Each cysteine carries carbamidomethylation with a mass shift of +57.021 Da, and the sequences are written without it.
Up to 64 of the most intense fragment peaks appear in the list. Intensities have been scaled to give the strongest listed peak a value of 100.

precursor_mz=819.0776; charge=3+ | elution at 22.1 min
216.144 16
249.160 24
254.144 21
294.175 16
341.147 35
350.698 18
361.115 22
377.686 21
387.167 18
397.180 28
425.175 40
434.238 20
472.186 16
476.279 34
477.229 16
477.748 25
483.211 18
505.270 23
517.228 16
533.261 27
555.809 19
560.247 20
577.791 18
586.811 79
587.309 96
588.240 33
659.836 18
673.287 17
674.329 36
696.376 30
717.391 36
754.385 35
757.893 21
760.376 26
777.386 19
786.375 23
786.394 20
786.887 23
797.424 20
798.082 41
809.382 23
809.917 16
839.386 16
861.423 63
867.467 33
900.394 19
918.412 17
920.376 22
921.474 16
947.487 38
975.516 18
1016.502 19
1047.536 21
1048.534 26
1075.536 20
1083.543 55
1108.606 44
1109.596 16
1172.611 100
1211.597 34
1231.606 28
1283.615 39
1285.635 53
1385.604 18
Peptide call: GRPVSAADLSEAEPTLTHM[Oxidation]SITR, strong, 90%
PTMs: oxidation on M19 | Formula: C102H171N31O37S | Monoisotopic mass: 2454.2173 Da | Error: -2.6 ppm | Explained intensity: 43% | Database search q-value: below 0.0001 | Protein: NAD-dependent protein deacetylase sirtuin-7 (Sirt7, Q8BKJ9)
Peak identities: 434.238 is b9++ | 476.279 is y4+ | 477.748 is b10++ | 533.261 is b11-H2O++ | 577.791 is b12++ | 586.811 is y10++ | 587.309 is y10++ M+1 | 696.376 is y6-CH4SO+ | 754.385 is b8+ | 760.376 is y6+ | 786.375 is y14-NH3++ | 797.424 is y7-CH4SO+ | 861.423 is y7+ | 867.467 is b9+ | 1075.536 is y9+ | 1083.543 is b11+ | 1108.606 is y10-CH4SO+ | 1172.611 is y10+ | 1283.615 is b13+

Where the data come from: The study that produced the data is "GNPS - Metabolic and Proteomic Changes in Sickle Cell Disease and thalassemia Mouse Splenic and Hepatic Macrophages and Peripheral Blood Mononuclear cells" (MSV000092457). The biological material was derived from Mus musculus. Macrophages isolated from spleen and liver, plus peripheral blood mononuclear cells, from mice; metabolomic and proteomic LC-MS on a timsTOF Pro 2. Conditions of this sample: material: spleen macrophages; health: beta-thalassemia; genotype: Hbbth3/+ (heterozygous beta1/beta2 globin deletion). Proteins were cut into peptides with trypsin. Data acquired on timsTOF Pro 2.